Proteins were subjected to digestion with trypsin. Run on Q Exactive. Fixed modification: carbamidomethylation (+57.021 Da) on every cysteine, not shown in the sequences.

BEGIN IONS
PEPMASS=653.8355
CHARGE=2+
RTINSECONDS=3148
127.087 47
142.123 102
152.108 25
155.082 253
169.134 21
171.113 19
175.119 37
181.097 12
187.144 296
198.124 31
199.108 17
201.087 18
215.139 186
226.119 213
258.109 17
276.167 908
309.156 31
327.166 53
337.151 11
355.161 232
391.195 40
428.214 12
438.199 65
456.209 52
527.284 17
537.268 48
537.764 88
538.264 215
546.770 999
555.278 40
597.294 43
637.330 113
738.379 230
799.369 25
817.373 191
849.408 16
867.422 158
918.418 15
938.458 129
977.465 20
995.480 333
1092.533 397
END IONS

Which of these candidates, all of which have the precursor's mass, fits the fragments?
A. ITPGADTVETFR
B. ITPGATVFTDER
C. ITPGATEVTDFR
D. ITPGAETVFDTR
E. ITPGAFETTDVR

Selected: D, ITPGAETVFDTR. Count the b and y ions that match: 9 for A, 8 for B, 10 for C, 13 for D and 8 for E.

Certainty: 99%
Ion assignments:
* 546.770 = y10++
* 276.167 = y2+
* 1092.533 = y10+
* 995.480 = y9+
* 187.144 = a2+
* 155.082 = internal PG
* 355.161 = internal PGAE
* 738.379 = y6+
* 538.264 = y4+
* 226.119 = internal PGA
* 215.139 = b2+
* 867.422 = y7+
* 938.458 = y8+
* 637.330 = y5+
* 537.764 = y10-H2O++
* 327.166 = internal TPGA
* 456.209 = internal PGAET
* 127.087 = internal PG-CO
* 597.294 = y11++
* 555.278 = internal PGAETV
* 391.195 = y3+
* 175.119 = y1+
* 977.465 = y9-H2O+
* 171.113 = internal TP-CO
* 201.087 = internal AE
* 258.109 = internal GAE
* 199.108 = internal TP
* 849.408 = y7-H2O+
* 181.097 = internal TP-H2O